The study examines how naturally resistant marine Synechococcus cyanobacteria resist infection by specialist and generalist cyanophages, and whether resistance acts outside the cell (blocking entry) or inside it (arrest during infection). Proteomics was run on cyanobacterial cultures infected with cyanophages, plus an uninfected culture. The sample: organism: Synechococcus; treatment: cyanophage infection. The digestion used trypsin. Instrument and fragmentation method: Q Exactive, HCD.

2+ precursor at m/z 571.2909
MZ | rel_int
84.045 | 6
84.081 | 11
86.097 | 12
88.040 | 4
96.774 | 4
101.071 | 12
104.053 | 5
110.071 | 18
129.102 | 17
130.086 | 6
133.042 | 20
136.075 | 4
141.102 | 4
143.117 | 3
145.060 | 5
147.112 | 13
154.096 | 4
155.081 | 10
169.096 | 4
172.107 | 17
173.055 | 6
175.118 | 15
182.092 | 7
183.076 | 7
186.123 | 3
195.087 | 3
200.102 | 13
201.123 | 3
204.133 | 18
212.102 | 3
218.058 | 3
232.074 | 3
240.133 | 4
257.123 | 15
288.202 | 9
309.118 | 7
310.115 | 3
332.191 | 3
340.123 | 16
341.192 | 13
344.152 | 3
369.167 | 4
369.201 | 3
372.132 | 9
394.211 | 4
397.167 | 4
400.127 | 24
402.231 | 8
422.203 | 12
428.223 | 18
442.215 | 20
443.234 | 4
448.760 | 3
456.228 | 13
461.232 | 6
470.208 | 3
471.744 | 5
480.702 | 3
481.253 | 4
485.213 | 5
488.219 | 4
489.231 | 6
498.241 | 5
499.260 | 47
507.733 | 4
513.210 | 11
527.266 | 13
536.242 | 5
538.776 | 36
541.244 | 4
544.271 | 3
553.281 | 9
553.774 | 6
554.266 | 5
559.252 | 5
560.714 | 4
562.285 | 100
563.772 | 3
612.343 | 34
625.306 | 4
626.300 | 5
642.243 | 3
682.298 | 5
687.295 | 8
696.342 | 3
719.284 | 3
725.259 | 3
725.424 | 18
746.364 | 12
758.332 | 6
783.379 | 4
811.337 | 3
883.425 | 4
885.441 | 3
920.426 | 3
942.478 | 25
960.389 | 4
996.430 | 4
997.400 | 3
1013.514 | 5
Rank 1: QAGC[Carbamidomethyl]LIASHGK, probability 99%
Modified residues: carbamidomethylation on C4
Chemical formula: C47H80N16O15S
Calculated mass: 1140.5710 Da
Precursor mass error: -3.3 ppm
Share of listed intensity explained: 59%
Bond coverage: 10 of 10
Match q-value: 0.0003
Fragment assignments: {"imm(Q-NH3)": 84.045, "imm(K-NH3)": 84.081, "imm(L/I)": 86.097, "a1": 101.071, "imm(H)": 110.071, "y1-H2O": 129.102, "y1-NH3": 130.086, "imm(C(cam))": 133.042, "y1": 147.112, "a2": 172.107, "b2-H2O": 182.092, "b2-NH3": 183.076, "y2-H2O": 186.123, "internal-HG": 195.087, "b2": 200.102, "y2": 204.133, "internal-GC[Carbamidomethyl]": 218.058, "b3": 257.123, "y3": 341.192, "b4-NH3": 400.127, "y4": 428.223, "y8 2+": 443.234, "y9 2+": 471.744, "y5-H2O": 481.253, "b10-H2O 2+": 489.231, "b10 2+": 498.241, "y5": 499.260, "b5-NH3": 513.210, "parent-H2O 2+": 562.285, "y6": 612.343, "b6-H2O": 625.306, "b6-NH3": 626.300, "b7-H2O": 696.342, "y7": 725.424, "b8-H2O": 783.379, "y9": 942.478, "y10": 1013.514}